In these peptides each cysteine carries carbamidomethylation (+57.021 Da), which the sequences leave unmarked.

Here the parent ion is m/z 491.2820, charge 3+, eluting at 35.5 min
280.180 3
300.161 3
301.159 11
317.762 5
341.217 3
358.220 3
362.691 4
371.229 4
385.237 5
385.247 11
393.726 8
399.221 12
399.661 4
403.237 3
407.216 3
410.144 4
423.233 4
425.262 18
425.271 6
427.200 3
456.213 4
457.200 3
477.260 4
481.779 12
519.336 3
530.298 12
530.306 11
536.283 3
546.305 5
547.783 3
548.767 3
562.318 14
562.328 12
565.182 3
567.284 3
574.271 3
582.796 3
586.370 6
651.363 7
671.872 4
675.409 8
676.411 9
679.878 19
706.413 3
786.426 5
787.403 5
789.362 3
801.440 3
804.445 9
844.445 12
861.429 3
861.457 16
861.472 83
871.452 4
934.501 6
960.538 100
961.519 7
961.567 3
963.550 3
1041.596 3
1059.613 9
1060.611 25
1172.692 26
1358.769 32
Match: IGEIVVGEIHHIR [99%]
Mods: none; Calculated mass: 1470.8307 Da; Error: -4.4 ppm; Intensity explained: 60%; Bonds covered: 10 of 12; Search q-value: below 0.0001; Protein: Transcription termination/antitermination protein NusA (nusA, A0A3M7LHM1); Position in protein: 137-149
Explained peaks:
425.262  y3
562.318  y4
675.409  y5
804.445  y6
861.472  y7
960.538  y8
1059.613  y9
530.306  y9 2+
1172.692  y10
651.363  y11 2+
1358.769  y12
679.878  y12 2+
300.161  b3
786.426  y6-H2O
393.726  y6-H2O 2+
844.445  y7-NH3
1041.596  y9-H2O
399.221  internal GEIV

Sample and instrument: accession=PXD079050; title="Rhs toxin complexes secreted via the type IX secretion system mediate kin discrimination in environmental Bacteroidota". Species: Chryseobacterium nematophagum. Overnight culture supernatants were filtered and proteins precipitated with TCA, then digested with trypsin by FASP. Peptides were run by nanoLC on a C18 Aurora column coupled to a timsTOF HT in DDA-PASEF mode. Experimental condition: material: culture supernatant (secreted proteins); time: overnight culture; extract: TCA precipitation. The sample was digested using trypsin. The mass spectrometer used for acquisition was timsTOF HT.